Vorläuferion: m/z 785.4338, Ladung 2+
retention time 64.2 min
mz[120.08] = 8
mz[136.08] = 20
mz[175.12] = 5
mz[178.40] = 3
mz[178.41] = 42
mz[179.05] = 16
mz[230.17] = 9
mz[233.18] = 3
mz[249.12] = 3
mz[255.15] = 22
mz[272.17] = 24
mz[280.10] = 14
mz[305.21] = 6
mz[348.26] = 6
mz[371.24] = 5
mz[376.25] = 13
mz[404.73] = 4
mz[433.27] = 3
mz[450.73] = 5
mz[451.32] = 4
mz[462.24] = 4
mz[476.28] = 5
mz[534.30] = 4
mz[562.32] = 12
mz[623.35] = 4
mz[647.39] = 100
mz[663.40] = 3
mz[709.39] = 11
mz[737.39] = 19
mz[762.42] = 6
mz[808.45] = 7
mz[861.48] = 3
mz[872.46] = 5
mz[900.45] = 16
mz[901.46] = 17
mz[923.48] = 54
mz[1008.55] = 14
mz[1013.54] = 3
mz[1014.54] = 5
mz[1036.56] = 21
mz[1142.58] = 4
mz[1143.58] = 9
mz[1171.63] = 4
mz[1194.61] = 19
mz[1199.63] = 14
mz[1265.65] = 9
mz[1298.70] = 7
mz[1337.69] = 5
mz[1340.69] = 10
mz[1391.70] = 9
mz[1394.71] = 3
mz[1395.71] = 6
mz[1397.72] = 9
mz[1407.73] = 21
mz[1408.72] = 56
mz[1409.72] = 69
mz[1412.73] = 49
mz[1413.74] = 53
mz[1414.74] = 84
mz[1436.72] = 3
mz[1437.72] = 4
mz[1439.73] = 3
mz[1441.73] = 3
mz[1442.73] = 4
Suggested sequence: [TMTpro]-AGEFVDLYVPR
Confidence: almost certain
Matched intensity: 39%; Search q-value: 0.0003; Protein match: Small ribosomal subunit protein eS21 (RPS21, P63220); Observed mass: 1568.853 Da
Ion assignments: immonium F (120.08) | immonium Y (136.08) | y1+ (175.12) | y2-NH3+ (255.15) | y2+ (272.17) | tag ion (305.21) | a1+ (348.26) | y3+ (371.24) | b1+ (376.25) | b2+ (433.27) | y4+ (534.30) | b3+ (562.32) | y5+ (647.39) | b4+ (709.39) | y6+ (762.42) | b5+ (808.45) | y7+ (861.48) | b6+ (923.48) | y8+ (1008.55) | b7+ (1036.56) | a8+ (1171.63) | y10+ (1194.61) | b8+ (1199.63) | b9+ (1298.70)

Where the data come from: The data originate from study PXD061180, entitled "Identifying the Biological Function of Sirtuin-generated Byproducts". Organism(s): Homo sapiens. Experimental condition: strain: HCT116; material: cell lysate; extract: soluble fraction after 48-58 °C heat gradient; multiplexed treatments: water control, O-acetyl-ADP-ribose, ADP-ribose, nicotinamide, NAD, AMP (1 mM each). The proteins were cleaved with trypsin. Instrument = Orbitrap Fusion Lumos; fragmentation = HCD.